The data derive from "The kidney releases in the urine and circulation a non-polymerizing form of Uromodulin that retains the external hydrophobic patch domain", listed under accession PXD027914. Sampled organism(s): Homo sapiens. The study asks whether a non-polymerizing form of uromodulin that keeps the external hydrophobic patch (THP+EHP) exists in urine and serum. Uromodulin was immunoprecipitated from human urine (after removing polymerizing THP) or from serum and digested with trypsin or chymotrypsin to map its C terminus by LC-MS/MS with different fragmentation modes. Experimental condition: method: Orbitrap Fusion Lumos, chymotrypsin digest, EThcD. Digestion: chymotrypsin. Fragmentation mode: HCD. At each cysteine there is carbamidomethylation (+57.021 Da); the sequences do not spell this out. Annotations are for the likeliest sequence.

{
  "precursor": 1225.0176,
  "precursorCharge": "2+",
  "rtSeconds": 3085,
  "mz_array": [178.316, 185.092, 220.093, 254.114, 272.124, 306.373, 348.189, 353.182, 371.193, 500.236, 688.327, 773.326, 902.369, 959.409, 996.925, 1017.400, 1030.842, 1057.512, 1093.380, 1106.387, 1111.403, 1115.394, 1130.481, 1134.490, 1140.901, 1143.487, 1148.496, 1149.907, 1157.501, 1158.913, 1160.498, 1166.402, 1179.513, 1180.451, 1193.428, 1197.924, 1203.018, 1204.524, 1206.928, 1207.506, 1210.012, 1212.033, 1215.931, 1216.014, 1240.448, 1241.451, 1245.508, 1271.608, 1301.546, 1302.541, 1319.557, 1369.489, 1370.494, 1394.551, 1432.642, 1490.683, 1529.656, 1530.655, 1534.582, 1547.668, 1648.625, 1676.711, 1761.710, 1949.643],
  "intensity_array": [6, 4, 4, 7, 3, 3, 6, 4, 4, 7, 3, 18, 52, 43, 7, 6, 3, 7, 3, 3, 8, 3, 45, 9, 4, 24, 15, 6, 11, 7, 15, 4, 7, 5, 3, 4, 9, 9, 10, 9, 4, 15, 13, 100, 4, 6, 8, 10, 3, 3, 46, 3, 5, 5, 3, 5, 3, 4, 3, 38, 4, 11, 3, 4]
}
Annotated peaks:
1216.014,p-18^2
902.369,y7
1319.557,b11
1130.481,y9
959.409,y15^2
1547.668,b13
773.326,y6
1160.498,y19^2
1676.711,b14
1204.524,b10
1134.490,b19^2
1245.508,y10
996.925,b16^2
1017.400,y8
1530.655,b13-17
1648.625,y13
1529.656,b13-18
1432.642,b12
1761.710,y14
1301.546,b11-18
1302.541,b11-17
688.327,b6
1534.582,y12
Matches:
* ELSSDRLNCEDIDECRTSSY, probability 99%
Elemental formula: C96H153N29O42S2
Calculated mass: 2448.0169 Da
Mass error: +1.5 ppm
Share of listed intensity explained: 62%
Bonds covered: 12 of 19
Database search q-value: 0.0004
Source protein: EGF-containing fibulin-like extracellular matrix protein 1 (EFEMP1, Q12805)
Order not fixed by the main ion series: L2-D5, C9-E10, C15-R16, T17-S19